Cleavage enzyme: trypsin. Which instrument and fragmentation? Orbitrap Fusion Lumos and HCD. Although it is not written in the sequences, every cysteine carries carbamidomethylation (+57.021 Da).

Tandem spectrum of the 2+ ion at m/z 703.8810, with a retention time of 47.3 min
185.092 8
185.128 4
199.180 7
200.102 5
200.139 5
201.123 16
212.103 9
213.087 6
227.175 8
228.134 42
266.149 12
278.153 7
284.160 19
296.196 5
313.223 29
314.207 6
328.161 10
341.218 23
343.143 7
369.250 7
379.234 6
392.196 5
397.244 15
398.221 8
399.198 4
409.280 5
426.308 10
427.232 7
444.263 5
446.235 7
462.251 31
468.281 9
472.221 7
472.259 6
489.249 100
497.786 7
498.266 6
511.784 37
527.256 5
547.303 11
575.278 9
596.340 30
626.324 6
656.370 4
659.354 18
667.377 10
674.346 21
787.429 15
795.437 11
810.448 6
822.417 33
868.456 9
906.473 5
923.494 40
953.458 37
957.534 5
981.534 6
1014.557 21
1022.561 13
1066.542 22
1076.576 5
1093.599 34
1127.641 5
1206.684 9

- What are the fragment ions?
  200.139: a3; 228.134: b3; 278.153: y2; 313.223: a4; 341.218: b4; 343.143: PNM internal; 392.196: y3; 472.221: y4-NH3; 489.249: y4; 659.354: y6; 822.417: y7; 953.458: y8; 1066.542: y9

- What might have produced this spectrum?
  1. LGGLLMYGIPNMK, probability 0.99

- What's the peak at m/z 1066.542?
  m/z 1066.542, ion y9, the last 9 residues (LMYGIPNMK), charge 1+.

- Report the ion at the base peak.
  m/z: 489.249 | Ion: y4 | Description: the last 4 residues (PNMK), charge 1+

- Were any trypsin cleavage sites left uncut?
  No missed sites.

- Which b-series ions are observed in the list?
  b3 and b4.